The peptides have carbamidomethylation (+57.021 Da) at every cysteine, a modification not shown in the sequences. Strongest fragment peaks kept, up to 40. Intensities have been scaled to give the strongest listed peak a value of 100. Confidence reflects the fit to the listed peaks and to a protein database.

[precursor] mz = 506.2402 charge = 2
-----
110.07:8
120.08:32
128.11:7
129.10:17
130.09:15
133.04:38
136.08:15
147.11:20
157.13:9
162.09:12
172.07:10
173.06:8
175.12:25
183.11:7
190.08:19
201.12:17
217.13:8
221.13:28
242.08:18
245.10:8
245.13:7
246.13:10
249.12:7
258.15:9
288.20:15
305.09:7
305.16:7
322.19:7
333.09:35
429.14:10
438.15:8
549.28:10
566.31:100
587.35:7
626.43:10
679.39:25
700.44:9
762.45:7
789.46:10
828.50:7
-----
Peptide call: DGCLPFFR
Probability: 99%
Chemical formula: C46H66N12O12S
Precursor mass error: +1.4 ppm
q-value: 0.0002
Observed mass: 1010.466 Da
Residues the ladder does not order: D1-G2, P5-F6
Matched peaks:
-----
110.07:8 none
120.08:32 immonium F
128.11:7 none
129.10:17 none
130.09:15 none
133.04:38 immonium C(cam)
136.08:15 none
147.11:20 none
157.13:9 none
162.09:12 none
172.07:10 none
173.06:8 b2+
175.12:25 y1+
183.11:7 none
190.08:19 none
201.12:17 none
217.13:8 int PF-CO
221.13:28 none
242.08:18 none
245.10:8 none
245.13:7 int PF
246.13:10 none
249.12:7 none
258.15:9 none
288.20:15 none
305.09:7 a3+
305.16:7 y2-NH3+
322.19:7 y2+
333.09:35 b3+
429.14:10 none
438.15:8 none
549.28:10 y4-NH3+
566.31:100 y4+
587.35:7 none
626.43:10 none
679.39:25 y5+
700.44:9 none
762.45:7 none
789.46:10 none
828.50:7 none
-----

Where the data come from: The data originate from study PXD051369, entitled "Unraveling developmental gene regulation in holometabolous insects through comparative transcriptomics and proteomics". Organism of origin: Bombyx mori. Experimental condition: material: whole animal; time: pupa, day 3 post-pupation; stage: pupa. Proteolytic enzyme: trypsin. Instrument: Orbitrap Exploris 480; fragmentation: HCD.